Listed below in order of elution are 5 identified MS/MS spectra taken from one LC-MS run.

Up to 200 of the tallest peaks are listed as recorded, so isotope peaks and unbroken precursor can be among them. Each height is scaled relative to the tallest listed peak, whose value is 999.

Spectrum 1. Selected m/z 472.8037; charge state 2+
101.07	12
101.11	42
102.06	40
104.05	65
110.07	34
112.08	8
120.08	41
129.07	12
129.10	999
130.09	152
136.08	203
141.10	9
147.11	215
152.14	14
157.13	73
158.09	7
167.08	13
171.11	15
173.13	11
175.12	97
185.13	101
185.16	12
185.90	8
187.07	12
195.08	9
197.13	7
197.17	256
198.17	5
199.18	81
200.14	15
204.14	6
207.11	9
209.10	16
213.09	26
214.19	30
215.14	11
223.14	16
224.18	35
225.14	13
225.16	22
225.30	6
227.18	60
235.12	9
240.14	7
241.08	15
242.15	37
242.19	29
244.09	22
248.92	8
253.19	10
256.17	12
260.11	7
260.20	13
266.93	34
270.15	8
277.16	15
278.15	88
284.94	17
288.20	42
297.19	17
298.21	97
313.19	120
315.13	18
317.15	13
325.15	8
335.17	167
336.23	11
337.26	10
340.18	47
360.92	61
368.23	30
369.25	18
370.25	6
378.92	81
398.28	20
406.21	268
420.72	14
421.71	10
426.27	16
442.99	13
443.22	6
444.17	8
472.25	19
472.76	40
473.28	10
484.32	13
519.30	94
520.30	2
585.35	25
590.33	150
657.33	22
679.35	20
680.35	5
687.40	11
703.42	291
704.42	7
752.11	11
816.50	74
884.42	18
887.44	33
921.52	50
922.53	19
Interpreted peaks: 147.11 is y1, 278.15 is y2, 335.17 is y3, 406.21 is y4, 519.30 is y5, 590.33 is y6, 703.42 is y7, 816.50 is y8, 242.19 is b2, 129.10 is y1-H2O, 130.09 is y1-NH3, 224.18 is b2-H2O, 225.16 is b2-NH3, 337.26 is b3-H2O, 101.11 is a1, 214.19 is a2, 242.15 is int(IAG), 256.17 is int(AIA), 260.11 is int(AGM), 298.21 is int(IIA), 313.19 is int(AIAG), 369.25 is int(IAIA), 104.05 is imm. M, 370.25 is int(IAIA) M+1, 520.30 is y5 M+1, 704.42 is y7 M+1
Leading candidate: KIIAIAGMK
Match confidence: 0.99
Chemical formula: C43H81N11O10S
Theoretical neutral mass: 943.5889 Da
Mass error: +4.2 ppm
Matched intensity: 59%
Measured neutral mass: 943.593 Da

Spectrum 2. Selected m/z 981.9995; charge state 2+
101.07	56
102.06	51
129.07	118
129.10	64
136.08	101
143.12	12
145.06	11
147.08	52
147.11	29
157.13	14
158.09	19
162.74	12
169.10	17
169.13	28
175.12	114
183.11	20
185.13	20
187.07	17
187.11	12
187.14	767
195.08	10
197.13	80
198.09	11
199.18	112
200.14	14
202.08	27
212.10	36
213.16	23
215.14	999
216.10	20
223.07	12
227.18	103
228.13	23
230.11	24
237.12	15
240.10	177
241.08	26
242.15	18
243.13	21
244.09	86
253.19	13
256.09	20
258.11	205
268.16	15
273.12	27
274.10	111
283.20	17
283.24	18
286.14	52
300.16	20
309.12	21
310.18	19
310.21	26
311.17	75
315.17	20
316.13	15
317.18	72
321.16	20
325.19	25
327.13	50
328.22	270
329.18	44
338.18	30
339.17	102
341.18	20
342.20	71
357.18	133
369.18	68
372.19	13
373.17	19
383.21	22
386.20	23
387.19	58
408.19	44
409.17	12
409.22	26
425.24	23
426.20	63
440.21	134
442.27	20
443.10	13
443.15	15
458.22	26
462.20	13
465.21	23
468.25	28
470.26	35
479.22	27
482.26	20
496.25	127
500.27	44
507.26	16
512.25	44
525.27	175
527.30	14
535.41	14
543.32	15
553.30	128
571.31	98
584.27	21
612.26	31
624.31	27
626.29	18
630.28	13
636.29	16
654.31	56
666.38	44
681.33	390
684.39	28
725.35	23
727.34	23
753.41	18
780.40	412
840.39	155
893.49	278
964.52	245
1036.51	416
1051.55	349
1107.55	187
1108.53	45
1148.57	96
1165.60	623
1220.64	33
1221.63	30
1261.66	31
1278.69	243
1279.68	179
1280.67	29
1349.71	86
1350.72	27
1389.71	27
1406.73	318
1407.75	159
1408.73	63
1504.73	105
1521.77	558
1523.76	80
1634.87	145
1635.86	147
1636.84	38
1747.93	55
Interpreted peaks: 147.11 is y1, 310.18 is y2, 468.25 is y4, 525.27 is y5, 654.31 is y6, 840.39 is y7, 1036.51 is y9, 1107.55 is y10, 1220.64 is y11, 258.11 is b2, 357.18 is b3, 630.28 is b6, 129.10 is y1-H2O, 507.26 is y5-H2O, 636.29 is y6-H2O, 240.10 is b2-H2O, 241.08 is b2-NH3, 339.17 is b3-H2O, 426.20 is b4-H2O, 612.26 is b6-H2O, 725.35 is b7-H2O, 102.06 is a1, 230.11 is a2, 329.18 is a3, 101.07 is imm. Q, 136.08 is imm. Y
Leading candidate: EQVSGELLAPVWEGGTYK
Match confidence: 0.99
Chemical formula: C89H135N21O29
Theoretical neutral mass: 1961.9735 Da
Mass error: +5.6 ppm
Matched intensity: 18%
Measured neutral mass: 1961.984 Da
Further peaks fit a co-eluting peptide: TIIIDGALNSAIVGQSAYR (2+), giving 175.12 is y1, 215.14 is b2, 328.22 is b3, 338.18 is y2, 409.22 is y3, 496.25 is y4, 624.31 is y5, 681.33 is y6, 684.39 is b7, 780.40 is y7, 893.49 is y8, 964.52 is y9, 1051.55 is y10, 1165.60 is y11, 1278.69 is y12, 1406.73 is y14, 1521.77 is y15, 1747.93 is y17

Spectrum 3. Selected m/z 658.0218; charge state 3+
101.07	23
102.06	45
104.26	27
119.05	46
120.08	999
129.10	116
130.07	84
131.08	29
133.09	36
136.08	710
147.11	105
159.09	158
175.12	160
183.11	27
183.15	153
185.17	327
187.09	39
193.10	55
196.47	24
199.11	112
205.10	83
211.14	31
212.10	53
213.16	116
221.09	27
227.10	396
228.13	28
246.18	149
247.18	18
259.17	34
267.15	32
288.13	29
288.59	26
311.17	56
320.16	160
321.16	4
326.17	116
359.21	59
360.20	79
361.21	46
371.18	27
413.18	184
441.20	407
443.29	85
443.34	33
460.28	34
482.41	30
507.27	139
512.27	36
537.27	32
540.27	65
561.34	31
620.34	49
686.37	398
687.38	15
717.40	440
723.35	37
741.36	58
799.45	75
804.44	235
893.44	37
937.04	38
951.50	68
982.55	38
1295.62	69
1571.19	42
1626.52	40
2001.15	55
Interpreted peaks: 147.11 is y1, 246.18 is y2, 361.21 is y3, 460.28 is y4, 686.37 is y6, 799.45 is y7, 741.36 is b6, 129.10 is y1-H2O, 212.10 is b2-H2O, 311.17 is b3-H2O, 537.27 is b5-H2O, 723.35 is b6-H2O, 893.44 is b8-H2O, 101.07 is a1, 320.16 is int(GYV), 326.17 is int(VPE), 413.18 is int(PEW), 441.20 is int(PEVD), 540.27 is int(PEVDV), 102.06 is imm. E, 136.08 is imm. Y, 159.09 is imm. W, 247.18 is y2 M+1, 321.16 is int(GYV) M+1, 687.38 is y6 M+1
Leading candidate: QTVPEWIGYVIPEVDVK
Match confidence: 0.90
Chemical formula: C93H142N20O27
Theoretical neutral mass: 1971.0353 Da
Mass error: +4.2 ppm
Matched intensity: 41%
Measured neutral mass: 1971.044 Da
Further peaks fit a co-eluting peptide: IVTAFFGEGTFSPLFGQR (3+), giving 175.12 is y1, 213.16 is b2, 360.20 is y3, 507.27 is y4, 717.40 is y6, 804.44 is y7, 951.50 is y8

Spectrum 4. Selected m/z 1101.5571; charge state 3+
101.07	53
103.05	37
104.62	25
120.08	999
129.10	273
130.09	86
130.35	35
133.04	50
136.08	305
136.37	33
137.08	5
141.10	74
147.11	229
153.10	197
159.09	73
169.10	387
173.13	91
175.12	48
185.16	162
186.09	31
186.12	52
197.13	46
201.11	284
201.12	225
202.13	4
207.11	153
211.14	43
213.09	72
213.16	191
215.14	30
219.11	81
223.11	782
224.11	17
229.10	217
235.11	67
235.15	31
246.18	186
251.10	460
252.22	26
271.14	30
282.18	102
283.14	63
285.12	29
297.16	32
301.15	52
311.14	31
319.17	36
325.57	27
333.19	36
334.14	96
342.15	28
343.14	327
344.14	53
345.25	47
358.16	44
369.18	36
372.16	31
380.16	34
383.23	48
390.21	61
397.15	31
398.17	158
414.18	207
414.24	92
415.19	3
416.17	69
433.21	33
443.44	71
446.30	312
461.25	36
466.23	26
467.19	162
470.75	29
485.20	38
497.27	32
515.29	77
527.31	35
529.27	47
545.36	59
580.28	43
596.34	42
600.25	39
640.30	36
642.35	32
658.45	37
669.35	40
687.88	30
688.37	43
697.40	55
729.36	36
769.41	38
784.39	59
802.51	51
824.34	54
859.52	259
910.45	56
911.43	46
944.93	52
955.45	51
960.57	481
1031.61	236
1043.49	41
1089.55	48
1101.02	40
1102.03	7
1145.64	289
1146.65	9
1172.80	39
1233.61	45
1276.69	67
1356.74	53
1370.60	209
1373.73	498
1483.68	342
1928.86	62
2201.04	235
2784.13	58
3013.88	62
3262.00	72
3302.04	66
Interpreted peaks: 147.11 is y1, 246.18 is y2, 345.25 is y3, 173.13 is y3(2+), 446.30 is y4, 545.36 is y5, 658.45 is y6, 802.51 is y8, 859.52 is y9, 960.57 is y10, 1031.61 is y11, 1145.64 is y12, 1276.69 is y13, 1373.73 is y14, 251.10 is b2, 398.17 is b3, 485.20 is b4, 955.45 is b8, 1370.60 is b12, 1483.68 is b13, 129.10 is y1-H2O, 130.09 is y1-NH3, 215.14 is y4-NH3(2+), 1356.74 is y14-NH3, 380.16 is b3-H2O, 467.19 is b4-H2O, 580.28 is b5-H2O, 824.34 is b7-H2O, 223.11 is a2, 185.16 is int(LV-CO), 186.09 is int(NA), 186.12 is int(GK), 201.11 is int(PM-CO), 201.12 is int(SL), 207.11 is int(FS-CO), 213.09 is int(DP), 213.16 is int(LV), 219.11 is int(FA), 229.10 is int(PM), 235.11 is int(FS), 283.14 is int(YF-CO), 301.15 is int(DGK), 311.14 is int(YF), 334.14 is int(FAD), 343.14 is int(PMN), 358.16 is int(LED), 414.18 is int(PMNA), 414.24 is int(LDGK), 416.17 is int(DGKD), 120.08 is imm. F, 136.08 is imm. Y, 137.08 is imm. Y M+1, 202.13 is int(SL) M+1, 224.11 is a2 M+1, 415.19 is int(PMNA) M+1, 1146.65 is y12 M+1
Leading candidate: SYFSLEDLDGKDLIFADPMNATGGSLVTVVK
Match confidence: 0.99
Chemical formula: C148H232N34O49S
Theoretical neutral mass: 3301.6428 Da
Mass error: +2.0 ppm
Matched intensity: 73%
Measured neutral mass: 3301.649 Da

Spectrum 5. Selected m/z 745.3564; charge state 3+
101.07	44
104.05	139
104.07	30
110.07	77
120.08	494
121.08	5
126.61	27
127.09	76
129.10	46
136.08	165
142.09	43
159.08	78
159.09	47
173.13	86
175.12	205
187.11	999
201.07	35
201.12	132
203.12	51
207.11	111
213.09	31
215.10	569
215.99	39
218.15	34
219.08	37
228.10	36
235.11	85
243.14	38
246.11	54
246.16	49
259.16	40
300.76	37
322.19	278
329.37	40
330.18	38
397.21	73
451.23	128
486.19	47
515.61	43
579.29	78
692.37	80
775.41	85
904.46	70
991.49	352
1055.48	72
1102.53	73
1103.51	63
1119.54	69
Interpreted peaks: 175.12 is y1, 322.19 is y2, 451.23 is y3, 579.29 is y4, 692.37 is y5, 1055.48 is y8, 215.10 is b2, 775.41 is y6-CH4SO, 904.46 is y7-CH4SO, 991.49 is y8-CH4SO, 1119.54 is y9-CH4SO, 397.21 is b4-H2O, 187.11 is a2, 159.08 is int(SA), 173.13 is int(LS-CO), 201.07 is int(MS-H2O), 201.12 is int(LS), 207.11 is int(SF-CO), 219.08 is int(MS), 228.10 is int(SAS-H2O), 235.11 is int(SF), 246.11 is int(SAS), 101.07 is imm. Q, 104.05 is imm. M, 120.08 is imm. F, 121.08 is imm. F M+1
Leading candidate: DVLSFMSASLQSEM[+15.9949]LQEFR
Match confidence: 0.90
Chemical formula: C96H152N24O33S2
Theoretical neutral mass: 2233.0395 Da
Mass error: +3.5 ppm
Matched intensity: 79%
Measured neutral mass: 2233.047 Da

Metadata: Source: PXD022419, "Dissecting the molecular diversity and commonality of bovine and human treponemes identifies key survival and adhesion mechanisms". The sample: material: cell pellet. The enzyme used for digestion was trypsin. Instrument of acquisition: Q Exactive.